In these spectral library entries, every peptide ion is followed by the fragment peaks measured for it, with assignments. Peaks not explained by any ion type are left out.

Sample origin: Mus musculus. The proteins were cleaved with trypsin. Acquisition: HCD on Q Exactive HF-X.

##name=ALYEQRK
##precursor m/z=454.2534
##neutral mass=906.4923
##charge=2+
84.081 / 11 <imm(K-NH3)>
86.097 / 38 <imm(L/I)>
112.088 / 3 <imm(R-NH3)>
129.102 / 14 <y1-H2O>
130.087 / 4 <y1-NH3>
136.076 / 49 <imm(Y)>
147.113 / 4 <y1>
157.134 / 100 <a2>
185.129 / 25 <b2>
265.119 / 4 <int(YE-CO)>
293.114 / 4 <int(YE)>
303.214 / 5 <y2>
348.195 / 3 <b3>
362.193 / 45 <y5++>
418.734 / 23 <y6++>
431.273 / 23 <y3>
542.305 / 2 <y4-H2O>
560.316 / 22 <y4>
577.274 / 3 <int(YEQR)>
723.376 / 29 <y5>
Reliability: 99%